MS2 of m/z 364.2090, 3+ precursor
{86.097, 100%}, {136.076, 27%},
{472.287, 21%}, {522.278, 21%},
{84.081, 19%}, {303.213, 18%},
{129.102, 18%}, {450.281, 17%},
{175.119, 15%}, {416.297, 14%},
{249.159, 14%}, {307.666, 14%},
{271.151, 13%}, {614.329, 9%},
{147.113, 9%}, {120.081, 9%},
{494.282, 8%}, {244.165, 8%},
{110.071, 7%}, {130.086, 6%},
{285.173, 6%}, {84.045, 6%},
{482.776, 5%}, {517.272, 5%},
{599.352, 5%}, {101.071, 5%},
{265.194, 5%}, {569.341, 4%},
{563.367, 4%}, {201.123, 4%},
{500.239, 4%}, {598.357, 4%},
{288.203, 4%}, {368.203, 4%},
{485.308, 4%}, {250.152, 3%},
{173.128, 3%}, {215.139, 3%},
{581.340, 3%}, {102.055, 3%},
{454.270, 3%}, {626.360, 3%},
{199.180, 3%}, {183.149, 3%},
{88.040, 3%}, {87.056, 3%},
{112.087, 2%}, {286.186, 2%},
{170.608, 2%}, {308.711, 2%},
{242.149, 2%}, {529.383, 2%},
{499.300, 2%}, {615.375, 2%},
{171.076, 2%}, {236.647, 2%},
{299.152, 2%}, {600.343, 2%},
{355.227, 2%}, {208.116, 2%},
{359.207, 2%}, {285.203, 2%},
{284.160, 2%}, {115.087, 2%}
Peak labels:
86.097	imm. L/I
112.087	imm. R-NH3
175.119	y1
236.647	y4++
271.151	b3
285.173	y5++
368.203	b4
472.287	y4
494.282	a6
522.278	b6
569.341	y5
626.360	y6
Candidates, best first:
  RGGPPGPPISR [very strong]
Modifications: none; Formula: C47H79N17O13; Matched intensity: 39%; Source protein: Eukaryotic translation initiation factor 4 gamma 1 (EIF4G1, Q04637); Position in protein: 1032-1042; Observed mass: 1089.605 Da

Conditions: The study covers Homo sapiens and Mus musculus. Proteins were subjected to digestion with trypsin. The instrument in this experiment was Q Exactive.